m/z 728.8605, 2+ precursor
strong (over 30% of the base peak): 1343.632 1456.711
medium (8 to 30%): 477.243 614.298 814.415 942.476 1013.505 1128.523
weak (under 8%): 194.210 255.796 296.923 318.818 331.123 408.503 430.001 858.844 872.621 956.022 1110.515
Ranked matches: {"ISQDAQSLHSGASR": "firm, 99%"}
Modified residues: none
Molecular formula: C58H97N21O23
Monoisotopic mass: 1455.7066 Da
Mass error: -0.1 ppm
Backbone bonds with an ion: 7 of 13
Cleavage: one end was not made by the enzyme
Explained peaks:
mz,ion
331.12,int SQD
477.24,y5
614.30,y6
814.42,y8
942.48,y9
1013.51,y10
1110.52,y11-H2O
1128.52,y11
1343.63,y13
1456.71,precursor

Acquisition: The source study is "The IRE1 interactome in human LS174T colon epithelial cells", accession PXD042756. Taxon: Homo sapiens. Proteolytic enzyme: trypsin. Recorded on Q Exactive. Fragments with a clear isotope pattern were recalculated as singly charged ions.